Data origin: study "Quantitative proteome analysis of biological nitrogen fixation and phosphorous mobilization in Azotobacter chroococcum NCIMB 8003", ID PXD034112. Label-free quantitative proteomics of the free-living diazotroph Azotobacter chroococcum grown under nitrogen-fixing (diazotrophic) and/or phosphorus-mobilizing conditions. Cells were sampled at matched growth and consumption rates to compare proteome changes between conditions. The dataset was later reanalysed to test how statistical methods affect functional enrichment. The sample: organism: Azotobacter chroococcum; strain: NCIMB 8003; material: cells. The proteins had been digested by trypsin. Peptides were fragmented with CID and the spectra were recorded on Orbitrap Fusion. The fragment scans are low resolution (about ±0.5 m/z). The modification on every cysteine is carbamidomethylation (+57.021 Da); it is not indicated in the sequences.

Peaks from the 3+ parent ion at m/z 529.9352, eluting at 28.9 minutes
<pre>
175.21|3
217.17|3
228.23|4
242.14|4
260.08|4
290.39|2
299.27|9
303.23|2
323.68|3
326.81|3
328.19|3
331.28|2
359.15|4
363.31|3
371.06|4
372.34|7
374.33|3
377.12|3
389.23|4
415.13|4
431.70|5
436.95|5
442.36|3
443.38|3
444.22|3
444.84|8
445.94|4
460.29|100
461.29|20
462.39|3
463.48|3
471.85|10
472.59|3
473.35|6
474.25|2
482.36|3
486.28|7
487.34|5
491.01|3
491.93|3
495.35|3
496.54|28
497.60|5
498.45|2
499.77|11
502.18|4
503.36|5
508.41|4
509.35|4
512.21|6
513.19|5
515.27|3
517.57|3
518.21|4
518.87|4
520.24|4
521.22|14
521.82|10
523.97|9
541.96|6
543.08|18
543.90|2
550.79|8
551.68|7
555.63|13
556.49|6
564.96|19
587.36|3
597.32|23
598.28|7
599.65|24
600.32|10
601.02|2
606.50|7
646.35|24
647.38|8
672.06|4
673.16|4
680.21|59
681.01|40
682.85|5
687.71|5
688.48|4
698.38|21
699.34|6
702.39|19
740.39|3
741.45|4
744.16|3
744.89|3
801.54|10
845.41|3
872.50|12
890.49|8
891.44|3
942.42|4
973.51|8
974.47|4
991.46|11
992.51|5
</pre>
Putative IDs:
#1 SRELCPFTHPSTR (prob. 99%)
Mods: only the fixed ones
Molecular formula: C67H106N22O21S
Precursor error: +13.5 ppm
Intensity explained: 40%
Backbone bonds with an ion: 7 of 12
Precursor neutral mass: 1586.784 Da
Fragment matches: 175.21 is y1, 460.29 is y4, 597.32 is y5, 299.27 is y5(2+), 698.38 is y6, 845.41 is y7, 942.42 is y8, 471.85 is y8(2+), 486.28 is b4, 646.35 is b5, 890.49 is b7, 991.46 is b8, 496.54 is b8(2+), 564.96 is b9(2+), 872.50 is b7-H2O, 523.97 is parent-H2O(3+), 461.29 is y4+i, 598.28 is y5+i, 647.38 is b5+i, 699.34 is y6+i, 891.44 is b7+i, 992.51 is b8+i